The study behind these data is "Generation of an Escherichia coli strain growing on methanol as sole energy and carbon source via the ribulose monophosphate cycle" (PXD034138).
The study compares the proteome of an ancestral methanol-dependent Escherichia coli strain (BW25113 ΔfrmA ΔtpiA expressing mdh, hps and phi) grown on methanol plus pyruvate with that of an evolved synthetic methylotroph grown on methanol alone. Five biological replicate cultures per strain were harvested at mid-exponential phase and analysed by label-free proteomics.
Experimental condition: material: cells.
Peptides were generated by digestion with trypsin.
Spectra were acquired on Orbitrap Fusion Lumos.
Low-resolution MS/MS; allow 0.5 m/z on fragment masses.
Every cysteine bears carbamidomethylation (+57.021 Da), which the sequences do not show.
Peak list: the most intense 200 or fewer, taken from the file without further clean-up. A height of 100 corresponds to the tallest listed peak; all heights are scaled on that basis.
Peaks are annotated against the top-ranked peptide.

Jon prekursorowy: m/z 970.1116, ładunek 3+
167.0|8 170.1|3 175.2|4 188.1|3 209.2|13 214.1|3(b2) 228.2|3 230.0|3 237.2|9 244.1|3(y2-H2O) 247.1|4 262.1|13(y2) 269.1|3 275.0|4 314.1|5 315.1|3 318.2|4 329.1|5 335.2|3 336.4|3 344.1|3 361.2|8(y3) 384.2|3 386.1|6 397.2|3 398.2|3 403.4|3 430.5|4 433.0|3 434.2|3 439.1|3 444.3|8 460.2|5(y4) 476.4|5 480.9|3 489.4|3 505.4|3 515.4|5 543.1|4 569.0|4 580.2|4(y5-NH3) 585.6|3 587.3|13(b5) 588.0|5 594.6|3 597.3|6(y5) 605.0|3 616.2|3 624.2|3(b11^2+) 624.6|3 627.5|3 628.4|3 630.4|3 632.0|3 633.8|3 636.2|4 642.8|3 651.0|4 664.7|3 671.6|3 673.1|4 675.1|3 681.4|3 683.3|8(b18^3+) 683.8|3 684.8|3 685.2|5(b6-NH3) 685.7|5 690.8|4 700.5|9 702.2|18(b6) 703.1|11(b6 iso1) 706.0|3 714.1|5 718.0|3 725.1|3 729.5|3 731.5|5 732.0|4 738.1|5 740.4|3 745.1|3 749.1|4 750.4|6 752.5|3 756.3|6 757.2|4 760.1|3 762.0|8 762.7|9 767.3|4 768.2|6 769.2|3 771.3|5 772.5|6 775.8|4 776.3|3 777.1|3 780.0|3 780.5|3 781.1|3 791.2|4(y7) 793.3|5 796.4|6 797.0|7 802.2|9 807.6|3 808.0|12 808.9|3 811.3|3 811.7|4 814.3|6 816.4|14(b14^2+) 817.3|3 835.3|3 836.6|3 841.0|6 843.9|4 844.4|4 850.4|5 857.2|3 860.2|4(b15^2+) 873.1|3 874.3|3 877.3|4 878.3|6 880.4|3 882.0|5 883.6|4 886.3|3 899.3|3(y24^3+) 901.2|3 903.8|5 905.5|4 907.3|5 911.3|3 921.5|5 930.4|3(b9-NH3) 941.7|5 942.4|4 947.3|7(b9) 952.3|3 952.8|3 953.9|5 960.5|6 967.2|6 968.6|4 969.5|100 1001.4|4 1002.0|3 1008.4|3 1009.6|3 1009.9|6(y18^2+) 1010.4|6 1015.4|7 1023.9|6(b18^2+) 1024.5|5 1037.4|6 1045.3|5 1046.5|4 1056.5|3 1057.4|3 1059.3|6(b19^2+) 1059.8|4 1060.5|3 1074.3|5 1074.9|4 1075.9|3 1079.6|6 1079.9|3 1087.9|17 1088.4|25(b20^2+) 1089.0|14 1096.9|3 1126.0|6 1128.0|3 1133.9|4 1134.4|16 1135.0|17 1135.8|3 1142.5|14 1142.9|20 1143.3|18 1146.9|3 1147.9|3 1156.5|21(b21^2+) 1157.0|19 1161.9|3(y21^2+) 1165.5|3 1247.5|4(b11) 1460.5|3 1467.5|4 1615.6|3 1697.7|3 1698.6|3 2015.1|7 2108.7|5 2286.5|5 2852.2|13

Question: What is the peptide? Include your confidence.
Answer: {"RGEEDDTSGHYLRDSAQEAGHHVVDK": "99%"}

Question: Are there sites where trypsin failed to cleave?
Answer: The count is 2, after R1 and R13.

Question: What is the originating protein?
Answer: Molybdenum cofactor biosynthesis protein B (moaB, P0AF00), residues 22 to 47.